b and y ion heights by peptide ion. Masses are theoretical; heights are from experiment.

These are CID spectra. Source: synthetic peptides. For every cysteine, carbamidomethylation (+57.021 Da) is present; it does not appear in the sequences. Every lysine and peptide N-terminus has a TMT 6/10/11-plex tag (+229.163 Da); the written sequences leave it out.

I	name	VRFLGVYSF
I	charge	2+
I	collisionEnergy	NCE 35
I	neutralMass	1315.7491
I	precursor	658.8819
576.342: 100 b8++
532.826: 99 b7++
901.582: 51 b6
451.295: 35 b6++
1064.645: 34 b7
253.118: 17 y2
401.760: 11 b5++
802.514: 9 b5
988.525: 8 y8
494.766: 7 y8++
745.492: 7 b4
416.182: 6 y3
485.340: 6 b2
632.408: 6 b3
1151.677: 6 b8
373.250: 4 b4++
329.239: 3 b1
572.271: 3 y5
832.424: 2 y7
515.250: 1 y4

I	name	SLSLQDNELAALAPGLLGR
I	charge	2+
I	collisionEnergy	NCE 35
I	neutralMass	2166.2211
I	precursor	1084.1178
873.488: 100 b6
1294.748: 100 y13
612.383: 93 y6
683.420: 50 y7
1555.853: 47 b13
1371.732: 39 b11
938.578: 38 y10
1484.816: 38 b12
867.541: 37 y9
1300.695: 37 b10
1051.662: 35 y11
1116.573: 33 b8
1229.657: 30 b9
796.504: 28 y8
1409.775: 27 y14
758.461: 24 b5
517.318: 23 b3
1537.833: 23 y15
630.402: 18 b4
1737.949: 17 y17
430.286: 15 b2
987.531: 13 b7
1180.705: 13 y12
1650.917: 11 y16
317.202: 6 b1
1851.033: 6 y18
647.878: 5 y13++
515.330: 4 y5
1993.117: 3 b18
345.224: 2 y3
458.309: 2 y4
869.478: 1 y17++
1652.906: 1 b14
1823.011: 1 b16
1936.095: 1 b17

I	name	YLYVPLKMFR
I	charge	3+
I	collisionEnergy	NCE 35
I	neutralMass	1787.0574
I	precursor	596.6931
669.381: 100 b3
510.815: 83 y6++
733.946: 77 b8++
668.426: 73 b7++
768.449: 65 b4
807.480: 64 b9++
698.423: 51 y9++
506.318: 50 b2
1020.623: 45 y6
641.881: 40 y8++
393.234: 38 b1
560.349: 24 y7++
175.119: 8 y1
453.228: 8 y3
1119.691: 7 y7
810.486: 6 y4
865.502: 6 b5
322.187: 5 y2
405.747: 4 y4++
462.289: 4 y5++
1282.754: 4 y8
978.586: 3 b6
923.570: 2 y5
1395.838: 1 y9

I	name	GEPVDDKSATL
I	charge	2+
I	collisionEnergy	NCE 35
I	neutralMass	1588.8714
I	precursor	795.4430
842.409: 100 b6
748.477: 99 y5
727.382: 93 b5
863.504: 82 y6
1174.652: 80 y9
416.234: 65 b2
729.896: 35 b10++
679.372: 29 b9++
643.853: 16 b8++
978.531: 12 y7
600.337: 11 b7++
612.355: 9 b4
287.192: 8 b1
513.287: 4 b3
1303.694: 4 y10
1077.599: 3 y8
1286.699: 2 b8
587.829: 1 y9++
1199.667: 1 b7